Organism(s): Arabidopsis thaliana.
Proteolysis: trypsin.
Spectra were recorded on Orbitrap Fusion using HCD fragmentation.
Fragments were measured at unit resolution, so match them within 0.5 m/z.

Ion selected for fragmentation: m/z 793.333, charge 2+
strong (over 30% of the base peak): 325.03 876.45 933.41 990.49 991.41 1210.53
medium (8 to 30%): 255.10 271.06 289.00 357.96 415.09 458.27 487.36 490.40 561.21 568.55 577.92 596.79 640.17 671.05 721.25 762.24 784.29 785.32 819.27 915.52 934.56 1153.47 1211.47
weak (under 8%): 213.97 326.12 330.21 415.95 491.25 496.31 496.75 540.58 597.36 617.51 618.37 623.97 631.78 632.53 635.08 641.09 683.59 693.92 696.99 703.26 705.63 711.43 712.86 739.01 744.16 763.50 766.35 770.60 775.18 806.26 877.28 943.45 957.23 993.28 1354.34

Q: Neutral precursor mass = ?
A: 1584.651 Da, calculated as (m/z − 1.00728) × 2.

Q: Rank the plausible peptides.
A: GSSGSGYGGGGGSGAGSGNR
Estimated probability: 0.99

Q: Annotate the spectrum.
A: 213.97 (b3-H2O), 271.06 (b4-H2O or y2-H2O), 289.00 (b4 or y2), 357.96 (b5-H2O), 415.09 (b6-H2O), 458.27 (y12-H2O^2), 490.40 (y5), 561.21 (y6), 596.79 (y15-H2O^2), 618.37 (y7), 721.25 (y18^2), 762.24 (y9), 784.29 (precursor-H2O^2), 806.26 (b11-H2O), 819.27 (y10), 876.45 (y11), 877.28 (y11+i), 915.52 (y12-H2O), 933.41 (y12), 934.56 (y12+i), 990.49 (y13), 991.41 (y13+i), 1153.47 (y14 or b16), 1210.53 (y15), 1211.47 (y15+i)

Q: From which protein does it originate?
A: RNA-binding protein CP29B, chloroplastic (CP29B, Q9ZUU4), residues 186 to 205; number of other genes with the same peptide: 1.